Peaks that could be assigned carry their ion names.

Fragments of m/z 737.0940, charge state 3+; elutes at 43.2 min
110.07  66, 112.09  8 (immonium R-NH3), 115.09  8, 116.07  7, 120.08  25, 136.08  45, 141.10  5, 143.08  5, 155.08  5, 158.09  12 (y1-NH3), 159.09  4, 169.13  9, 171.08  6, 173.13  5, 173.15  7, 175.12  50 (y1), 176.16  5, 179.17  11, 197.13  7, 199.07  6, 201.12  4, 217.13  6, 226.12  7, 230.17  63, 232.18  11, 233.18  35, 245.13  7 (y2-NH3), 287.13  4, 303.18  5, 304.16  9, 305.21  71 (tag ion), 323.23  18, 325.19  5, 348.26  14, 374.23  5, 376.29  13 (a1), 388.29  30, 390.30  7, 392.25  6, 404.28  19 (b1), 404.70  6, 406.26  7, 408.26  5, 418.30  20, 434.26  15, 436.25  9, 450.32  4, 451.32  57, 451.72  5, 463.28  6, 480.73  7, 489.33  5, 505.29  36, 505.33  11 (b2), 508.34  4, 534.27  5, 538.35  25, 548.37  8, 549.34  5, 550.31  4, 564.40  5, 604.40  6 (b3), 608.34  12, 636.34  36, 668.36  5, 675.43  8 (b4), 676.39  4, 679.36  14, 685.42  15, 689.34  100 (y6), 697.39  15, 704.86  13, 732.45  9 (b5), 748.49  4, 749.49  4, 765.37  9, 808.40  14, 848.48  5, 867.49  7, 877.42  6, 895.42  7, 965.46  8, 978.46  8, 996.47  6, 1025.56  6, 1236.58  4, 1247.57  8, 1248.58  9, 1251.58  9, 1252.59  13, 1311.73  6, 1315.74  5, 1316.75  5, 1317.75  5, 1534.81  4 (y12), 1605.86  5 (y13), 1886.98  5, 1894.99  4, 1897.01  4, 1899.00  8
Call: [TMTpro]-VTVAGLAGK[TMTpro]DPVQCSR [probable, 90%]
Modifications: a TMTpro tag on the N-terminus and a TMTpro tag on K9 | Formula: C83[13C]14H167N23[15N]4O28S | Intensity explained: 25% | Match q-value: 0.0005 | Order taken from the database: L6-D10, P11-S15

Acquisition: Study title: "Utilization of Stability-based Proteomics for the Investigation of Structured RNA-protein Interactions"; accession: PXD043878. The sample is from Homo sapiens. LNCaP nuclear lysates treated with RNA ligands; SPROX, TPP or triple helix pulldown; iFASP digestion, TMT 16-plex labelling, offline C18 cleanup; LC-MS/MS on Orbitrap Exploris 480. Experimental condition: strain: LNCaP; material: nuclear lysate. Proteolysis: trypsin. Spectra were acquired by HCD fragmentation; the instrument was Orbitrap Exploris 480.